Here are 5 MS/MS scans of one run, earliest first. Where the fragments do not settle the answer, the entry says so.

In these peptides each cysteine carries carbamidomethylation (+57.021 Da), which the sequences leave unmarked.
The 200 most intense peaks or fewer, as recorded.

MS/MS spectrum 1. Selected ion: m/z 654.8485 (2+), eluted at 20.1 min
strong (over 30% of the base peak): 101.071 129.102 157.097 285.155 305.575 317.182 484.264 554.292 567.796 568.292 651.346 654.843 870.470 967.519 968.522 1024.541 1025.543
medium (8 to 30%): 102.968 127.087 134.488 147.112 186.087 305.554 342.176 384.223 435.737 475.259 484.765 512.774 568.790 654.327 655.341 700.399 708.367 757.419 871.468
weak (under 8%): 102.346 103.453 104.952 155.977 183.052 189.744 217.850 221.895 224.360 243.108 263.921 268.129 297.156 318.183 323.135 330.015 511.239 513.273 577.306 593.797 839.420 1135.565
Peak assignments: y1 at 147.112 | y3 at 317.182 | y7 at 700.399 | y8 at 757.419 | y9 at 870.470 | y9++ at 435.737 | y10 at 967.519 | y10++ at 484.264 | y11 at 1024.541 | y11++ at 512.774 | b2 at 157.097 | b3 at 285.155 | b4 at 342.176 | y10-H2O++ at 475.259 | y12-NH3 at 1135.565 | y12-H2O++ at 567.796 | y12-NH3++ at 568.292 | b3-NH3 at 268.129 | a2 at 129.102 | prec++ at 654.843 | QG internal at 186.087 | PTGK internal at 384.223 | P[Oxidation]GPTGK internal at 554.292 | Q immonium at 101.071 | y3 isotope at 318.183 | y10++ isotope at 484.765 | y11++ isotope at 513.273 | y12-NH3++ isotope at 568.790 | prec++ isotope at 655.341 | y9 isotope at 871.468 | y10 isotope at 968.522 | y11 isotope at 1025.543
Leading candidate: GVQGPP[Oxidation]GPTGKP[Oxidation]GK
P(correct): 75%

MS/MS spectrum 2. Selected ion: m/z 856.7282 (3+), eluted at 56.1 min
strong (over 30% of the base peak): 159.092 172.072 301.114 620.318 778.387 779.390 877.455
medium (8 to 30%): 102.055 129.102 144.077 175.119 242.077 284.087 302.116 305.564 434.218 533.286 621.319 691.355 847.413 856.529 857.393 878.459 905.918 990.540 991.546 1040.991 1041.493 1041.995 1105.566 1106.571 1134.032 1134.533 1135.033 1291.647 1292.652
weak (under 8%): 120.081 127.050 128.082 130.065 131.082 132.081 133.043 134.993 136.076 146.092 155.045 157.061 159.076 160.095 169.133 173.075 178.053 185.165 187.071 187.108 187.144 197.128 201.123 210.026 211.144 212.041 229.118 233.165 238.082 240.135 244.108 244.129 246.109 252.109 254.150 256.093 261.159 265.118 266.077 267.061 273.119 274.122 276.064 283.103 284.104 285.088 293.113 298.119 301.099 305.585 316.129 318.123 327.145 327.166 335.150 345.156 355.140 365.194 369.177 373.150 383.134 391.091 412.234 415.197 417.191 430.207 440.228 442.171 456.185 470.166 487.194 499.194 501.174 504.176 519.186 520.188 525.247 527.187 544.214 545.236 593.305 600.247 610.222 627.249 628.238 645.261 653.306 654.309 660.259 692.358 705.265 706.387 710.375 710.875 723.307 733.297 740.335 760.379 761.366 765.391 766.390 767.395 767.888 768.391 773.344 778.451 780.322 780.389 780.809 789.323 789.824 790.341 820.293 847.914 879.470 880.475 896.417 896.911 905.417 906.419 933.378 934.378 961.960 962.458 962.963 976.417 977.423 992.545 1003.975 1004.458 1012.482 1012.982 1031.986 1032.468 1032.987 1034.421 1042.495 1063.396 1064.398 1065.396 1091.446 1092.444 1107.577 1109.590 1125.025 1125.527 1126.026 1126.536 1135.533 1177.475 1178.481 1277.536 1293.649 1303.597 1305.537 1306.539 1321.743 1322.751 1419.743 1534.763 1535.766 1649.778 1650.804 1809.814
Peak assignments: y1 at 175.119 | y2 at 335.150 | y3 at 434.218 | y4 at 533.286 | y5 at 620.318 | y6 at 691.355 | y7 at 778.387 | y8 at 877.455 | y9 at 990.540 | y10 at 1105.566 | y11 at 1291.647 | y12 at 1419.743 | y12++ at 710.375 | y13 at 1534.763 | y15 at 1809.814 | y15++ at 905.417 | y16++ at 961.960 | y17++ at 1012.482 | y18++ at 1040.991 | y19++ at 1134.032 | b2 at 172.072 | b3 at 301.114 | b4 at 487.194 | b5 at 544.214 | b6 at 645.261 | b13++ at 789.323 | y2-NH3 at 318.123 | y3-NH3 at 417.191 | y7-H2O at 760.379 | y7-NH3 at 761.366 | y15-H2O++ at 896.417 | y15-NH3++ at 896.911 | y17-NH3++ at 1003.975 | y18-H2O++ at 1031.986 | y19-H2O++ at 1125.025 | b2-NH3 at 155.045 | b3-H2O at 283.103 | b3-NH3 at 284.087 | b4-NH3 at 470.166 | b5-NH3 at 527.187 | b6-H2O at 627.249 | b6-NH3 at 628.238 | b7-H2O at 740.335 | b13-H2O++ at 780.322 | b13-NH3++ at 780.809 | a2 at 144.077 | a3 at 273.119 | GT-CO internal at 131.082 | GT internal at 159.076 | GE internal at 187.071 | VS internal at 187.108 | DL-CO internal at 201.123 | DL internal at 229.118 | WG internal at 244.108 | DK internal at 244.129 | SAS internal at 246.109 | IC internal at 274.122 | CD internal at 276.064 | EW-H2O internal at 298.119 | WD internal at 302.116 | EW internal at 316.129 | WGT-H2O internal at 327.145 | WGT internal at 345.156 | GEW-H2O internal at 355.140 | GEW internal at 373.150 | CDD internal at 391.091 | WDL internal at 415.197 | DKW internal at 430.207 | ICDD internal at 504.176 | CDDK internal at 519.186 | DDKW internal at 545.236 | E immonium at 102.055 | C(cam) immonium at 133.043 | W immonium at 159.092 | W immonium isotope at 160.095 | b2 isotope at 173.075 | b3-H2O isotope at 284.104 | b3-NH3 isotope at 285.088 | CDDK internal isotope at 520.188 | y5 isotope at 621.319 | y6 isotope at 692.358 | y12++ isotope at 710.875 | y7 isotope at 779.390 | y7 2nd isotope at 780.389 | b13++ isotope at 789.824 | y8 isotope at 878.459 | y8 2nd isotope at 879.470 | y8 3rd isotope at 880.475 | y15++ isotope at 905.918 | y15++ 2nd isotope at 906.419 | y16++ isotope at 962.458 | y16++ 2nd isotope at 962.963 | y9 isotope at 991.546 | y9 2nd isotope at 992.545 | y17++ isotope at 1012.982 | y18++ isotope at 1041.493 | y18++ 2nd isotope at 1041.995 | y18++ 3rd isotope at 1042.495 | y10 isotope at 1106.571 | y10 2nd isotope at 1107.577 | y19-H2O++ isotope at 1125.527 | y19-H2O++ 2nd isotope at 1126.026 | y19-H2O++ 3rd isotope at 1126.536 | y19++ isotope at 1134.533 | y19++ 2nd isotope at 1135.033 | y19++ 3rd isotope at 1135.533 | y11 isotope at 1292.652 | y11 2nd isotope at 1293.649 | y13 isotope at 1535.766
Leading candidate: NGEWGTICDDKWDLVSASVVCR at M+1
P(correct): 99%

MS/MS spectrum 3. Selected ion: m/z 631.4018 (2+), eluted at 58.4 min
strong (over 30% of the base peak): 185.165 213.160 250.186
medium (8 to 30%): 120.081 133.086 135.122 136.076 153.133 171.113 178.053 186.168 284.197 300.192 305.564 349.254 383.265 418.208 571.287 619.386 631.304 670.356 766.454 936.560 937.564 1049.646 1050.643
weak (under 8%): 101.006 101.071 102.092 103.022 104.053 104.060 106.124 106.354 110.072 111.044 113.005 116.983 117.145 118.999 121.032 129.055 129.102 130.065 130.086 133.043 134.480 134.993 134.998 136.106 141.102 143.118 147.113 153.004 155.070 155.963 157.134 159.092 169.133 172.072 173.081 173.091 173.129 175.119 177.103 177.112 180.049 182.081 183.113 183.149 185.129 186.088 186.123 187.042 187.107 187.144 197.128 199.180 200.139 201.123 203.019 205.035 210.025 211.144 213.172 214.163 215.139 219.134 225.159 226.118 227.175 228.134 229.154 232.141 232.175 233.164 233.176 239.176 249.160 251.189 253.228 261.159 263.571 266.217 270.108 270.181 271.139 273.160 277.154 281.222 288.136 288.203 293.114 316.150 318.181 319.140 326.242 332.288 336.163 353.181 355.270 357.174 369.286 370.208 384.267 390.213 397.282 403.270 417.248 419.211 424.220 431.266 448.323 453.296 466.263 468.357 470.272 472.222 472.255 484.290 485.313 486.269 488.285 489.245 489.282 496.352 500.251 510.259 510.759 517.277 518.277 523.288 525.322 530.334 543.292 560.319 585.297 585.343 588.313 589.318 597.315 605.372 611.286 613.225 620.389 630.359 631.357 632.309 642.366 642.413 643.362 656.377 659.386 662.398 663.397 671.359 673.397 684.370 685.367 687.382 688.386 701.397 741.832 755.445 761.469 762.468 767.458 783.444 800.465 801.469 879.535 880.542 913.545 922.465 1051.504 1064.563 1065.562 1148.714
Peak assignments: y1 at 153.133 | y2 at 250.186 | y3 at 349.254 | y4 at 448.323 | y6 at 619.386 | y7 at 766.454 | y8 at 879.535 | y9 at 936.560 | y10 at 1049.646 | y10++ at 525.322 | y11 at 1148.714 | b2 at 213.160 | b3 at 326.242 | b4 at 383.265 | b5 at 496.352 | b9 at 913.545 | y1-H2O at 135.122 | y1-NH3 at 136.106 | y2-H2O at 232.175 | a2 at 185.165 | a4 at 355.270 | a5 at 468.357 | IG-CO internal at 143.118 | VP-CO internal at 169.133 | IG internal at 171.113 | GN internal at 172.072 | VP internal at 197.128 | LF-CO internal at 233.164 | LF internal at 261.159 | VIG internal at 270.181 | GNV internal at 271.139 | IGL internal at 284.197 | GLF internal at 318.181 | FGN internal at 319.140 | GNVV internal at 370.208 | FGNV internal at 418.208 | IGLF internal at 431.266 | F immonium at 120.081 | a2 isotope at 186.168 | b2 isotope at 214.163 | y2-H2O isotope at 233.176 | y2 isotope at 251.189 | b4 isotope at 384.267 | FGNV internal isotope at 419.211 | y6 isotope at 620.389 | y7 isotope at 767.458 | y8 isotope at 880.542 | y9 isotope at 937.564 | y10 isotope at 1050.643
Leading candidate: IVIGLFGNVVPK[Label:13C(6)]
P(correct): 99%

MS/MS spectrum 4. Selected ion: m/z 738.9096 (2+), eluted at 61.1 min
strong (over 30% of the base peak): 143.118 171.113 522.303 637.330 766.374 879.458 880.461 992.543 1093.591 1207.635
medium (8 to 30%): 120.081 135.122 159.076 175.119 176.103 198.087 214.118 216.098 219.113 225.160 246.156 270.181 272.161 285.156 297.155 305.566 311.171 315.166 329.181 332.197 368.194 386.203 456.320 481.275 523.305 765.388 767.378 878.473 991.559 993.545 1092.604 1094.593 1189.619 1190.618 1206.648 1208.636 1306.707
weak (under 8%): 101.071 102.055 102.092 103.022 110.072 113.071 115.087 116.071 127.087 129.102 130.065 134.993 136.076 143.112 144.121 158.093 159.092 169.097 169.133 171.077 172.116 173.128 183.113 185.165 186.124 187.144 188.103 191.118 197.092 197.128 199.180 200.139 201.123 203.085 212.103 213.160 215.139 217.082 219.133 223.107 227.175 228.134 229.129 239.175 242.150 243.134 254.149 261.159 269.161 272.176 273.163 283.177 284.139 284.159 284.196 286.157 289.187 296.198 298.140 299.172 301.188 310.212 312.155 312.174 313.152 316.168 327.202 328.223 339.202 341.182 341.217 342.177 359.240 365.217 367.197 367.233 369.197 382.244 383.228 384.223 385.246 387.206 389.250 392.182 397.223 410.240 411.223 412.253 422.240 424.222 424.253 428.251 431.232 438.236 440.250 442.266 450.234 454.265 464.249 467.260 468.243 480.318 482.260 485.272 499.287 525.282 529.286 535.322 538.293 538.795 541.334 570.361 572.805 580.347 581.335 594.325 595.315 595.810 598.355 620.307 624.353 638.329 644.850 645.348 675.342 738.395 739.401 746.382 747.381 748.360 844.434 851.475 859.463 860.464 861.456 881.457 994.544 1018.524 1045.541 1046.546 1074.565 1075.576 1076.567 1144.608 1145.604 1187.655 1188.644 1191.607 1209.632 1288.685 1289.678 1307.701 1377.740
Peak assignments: y1 at 175.119 | y2 at 246.156 | y3 at 359.240 | y4 at 522.303 | y5 at 637.330 | y6 at 766.374 | y7 at 879.458 | y8 at 992.543 | y9 at 1093.591 | y10 at 1207.635 | y11 at 1306.707 | y12 at 1377.740 | b2 at 171.113 | b3 at 270.181 | b4 at 384.223 | b5 at 485.272 | b6 at 598.355 | y1-NH3 at 158.093 | y2-NH3 at 229.129 | y5-NH3 at 620.307 | y6-H2O at 748.360 | y9-H2O at 1075.576 | y9-NH3 at 1076.567 | y9-H2O++ at 538.293 | y10-H2O at 1189.619 | y10-H2O++ at 595.315 | y10-NH3++ at 595.810 | y11-H2O at 1288.685 | y11-NH3 at 1289.678 | y11-H2O++ at 644.850 | b4-NH3 at 367.197 | b5-H2O at 467.260 | b5-NH3 at 468.243 | b6-H2O at 580.347 | b6-NH3 at 581.335 | a2 at 143.118 | a6 at 570.361 | VN-CO internal at 186.124 | TL-CO internal at 187.144 | NT-CO internal at 188.103 | TL-H2O internal at 197.128 | NT-H2O internal at 198.087 | LL-CO internal at 199.180 | VN internal at 214.118 | TL internal at 215.139 | NT internal at 216.098 | LL internal at 227.175 | LQ[Deamidated] internal at 243.134 | AVN internal at 285.156 | VNT-H2O internal at 297.155 | TLL-H2O internal at 310.212 | NTL-H2O internal at 311.171 | VNT internal at 315.166 | TLL internal at 328.223 | NTL internal at 329.181 | AVNT internal at 386.203 | DYL internal at 392.182 | VNTL internal at 428.251 | NTLL internal at 442.266 | Y immonium at 136.076 | a2 isotope at 144.121 | b2 isotope at 172.116 | AVN internal isotope at 286.157 | NTL-H2O internal isotope at 312.174 | VNT internal isotope at 316.168 | AVNT internal isotope at 387.206 | y4 isotope at 523.305 | y9-H2O++ isotope at 538.795 | y5 isotope at 638.329 | y11-H2O++ isotope at 645.348 | y6 isotope at 767.378 | y7 isotope at 880.461 | y7 2nd isotope at 881.457 | y8 isotope at 993.545 | y8 2nd isotope at 994.544 | y9 isotope at 1094.593 | y10-H2O isotope at 1190.618 | y10-H2O 2nd isotope at 1191.607 | y10 isotope at 1208.636 | y10 2nd isotope at 1209.632 | y11 isotope at 1307.701
Leading candidate: VAVNTLLQ[Deamidated]DYLAR
P(correct): 98%

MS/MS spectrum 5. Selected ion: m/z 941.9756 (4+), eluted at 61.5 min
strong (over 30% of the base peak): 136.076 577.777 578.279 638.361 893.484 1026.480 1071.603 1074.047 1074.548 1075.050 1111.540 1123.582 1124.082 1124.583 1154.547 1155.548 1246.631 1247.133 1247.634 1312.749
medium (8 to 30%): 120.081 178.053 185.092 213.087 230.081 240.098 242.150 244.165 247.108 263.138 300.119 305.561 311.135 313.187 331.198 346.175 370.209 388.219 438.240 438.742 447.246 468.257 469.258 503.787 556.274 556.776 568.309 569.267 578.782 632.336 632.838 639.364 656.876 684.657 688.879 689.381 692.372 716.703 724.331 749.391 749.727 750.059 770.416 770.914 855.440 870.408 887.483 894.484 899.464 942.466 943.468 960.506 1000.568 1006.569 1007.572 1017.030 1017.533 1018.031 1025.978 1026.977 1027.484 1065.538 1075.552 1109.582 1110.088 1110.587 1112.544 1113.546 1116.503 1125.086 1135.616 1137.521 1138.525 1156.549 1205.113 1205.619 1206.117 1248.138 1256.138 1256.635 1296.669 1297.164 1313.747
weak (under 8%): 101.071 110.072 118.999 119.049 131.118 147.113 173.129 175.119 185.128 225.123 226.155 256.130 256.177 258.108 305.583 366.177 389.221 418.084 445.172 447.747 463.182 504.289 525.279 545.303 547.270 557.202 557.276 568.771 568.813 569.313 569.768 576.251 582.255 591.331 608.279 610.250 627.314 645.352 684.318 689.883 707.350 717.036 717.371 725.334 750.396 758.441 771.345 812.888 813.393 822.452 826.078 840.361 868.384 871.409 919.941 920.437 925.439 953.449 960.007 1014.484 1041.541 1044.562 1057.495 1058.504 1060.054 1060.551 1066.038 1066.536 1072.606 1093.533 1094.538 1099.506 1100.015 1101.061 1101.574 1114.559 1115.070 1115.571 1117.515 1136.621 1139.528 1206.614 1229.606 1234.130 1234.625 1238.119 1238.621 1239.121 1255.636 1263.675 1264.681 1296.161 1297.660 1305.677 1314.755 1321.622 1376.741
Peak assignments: y1 at 147.113 | y2 at 244.165 | y3 at 331.198 | y4 at 388.219 | b2 at 256.177 | b4 at 468.257 | b5 at 525.279 | b6 at 638.361 | b8 at 822.452 | b9 at 893.484 | b9++ at 447.246 | b10 at 1006.569 | b10++ at 503.787 | b11 at 1135.616 | b11++ at 568.309 | b12 at 1263.675 | b12++ at 632.336 | b13 at 1376.741 | b13++ at 688.879 | b14++ at 770.416 | b17++ at 960.007 | b18++ at 1017.030 | b19++ at 1074.047 | b20++ at 1123.582 | b20+++ at 749.391 | b21++ at 1205.113 | b22++ at 1255.636 | y2-H2O at 226.155 | y3-H2O at 313.187 | y4-H2O at 370.209 | y10-NH3++ at 568.771 | b2-NH3++ at 120.081 | b9-H2O++ at 438.240 | b12-NH3 at 1246.631 | b19-NH3++ at 1065.538 | b20-NH3++ at 1115.070 | b23-H2O++ at 1296.161 | b23-NH3++ at 1296.669 | PS internal at 185.092 | AL internal at 185.128 | PD internal at 213.087 | EQ-H2O internal at 240.098 | QL internal at 242.150 | PSA internal at 256.130 | EQ internal at 258.108 | VY internal at 263.138 | PDS internal at 300.119 | YF internal at 311.135 | PDSY internal at 463.182 | PDSYF internal at 610.250 | Q immonium at 101.071 | H immonium at 110.072 | Y immonium at 136.076 | y4 isotope at 389.221 | b9-H2O++ isotope at 438.742 | b9++ isotope at 447.747 | b4 isotope at 469.258 | b10++ isotope at 504.289 | b11++ isotope at 568.813 | y10-NH3++ isotope at 569.267 | b11++ 2nd isotope at 569.313 | y10-NH3++ 2nd isotope at 569.768 | b12++ isotope at 632.838 | b6 isotope at 639.364 | b13++ isotope at 689.381 | b13++ 2nd isotope at 689.883 | b20+++ isotope at 749.727 | b20+++ 2nd isotope at 750.059 | b20+++ 3rd isotope at 750.396 | b14++ isotope at 770.914 | b9 isotope at 894.484 | b17++ isotope at 960.506 | b10 isotope at 1007.572 | b18++ isotope at 1017.533 | b18++ 2nd isotope at 1018.031 | b19-NH3++ isotope at 1066.038 | b19-NH3++ 2nd isotope at 1066.536 | b19++ isotope at 1074.548 | b19++ 2nd isotope at 1075.050 | b19++ 3rd isotope at 1075.552 | b20-NH3++ isotope at 1115.571 | b20++ isotope at 1124.082 | b20++ 2nd isotope at 1124.583 | b20++ 3rd isotope at 1125.086 | b11 isotope at 1136.621 | b21++ isotope at 1205.619 | b21++ 2nd isotope at 1206.117 | b21++ 3rd isotope at 1206.614 | b12-NH3 isotope at 1247.634 | b22++ isotope at 1256.138 | b22++ 2nd isotope at 1256.635 | b12 isotope at 1264.681 | b23-NH3++ isotope at 1297.164 | b23-NH3++ 2nd isotope at 1297.660
Leading candidate: RVPDGLPSALEQLYLEHNNVYTVPDSYFRGSPK at M+3
P(correct): 85%

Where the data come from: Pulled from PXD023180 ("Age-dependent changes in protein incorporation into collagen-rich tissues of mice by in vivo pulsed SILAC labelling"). Origin (species): Mus musculus. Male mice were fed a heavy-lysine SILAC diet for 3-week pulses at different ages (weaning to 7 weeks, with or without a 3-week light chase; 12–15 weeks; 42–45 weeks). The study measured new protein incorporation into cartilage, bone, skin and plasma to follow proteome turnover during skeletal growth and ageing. Bone/cartilage: DTT/IAA, 4 M GuHCl, trypsin; plasma and cryomilled skin: urea/SDS extraction, methanol/chloroform precipitation, trypsin; C18 SPE. Nano-LC (50 cm EASY-Spray, 60 min gradient) on Orbitrap Fusion Lumos or Q Exactive HF. The sample: treatment: pulsed SILAC heavy lysine diet. Enzyme used for proteolysis: trypsin. Ion dissociation was performed by HCD.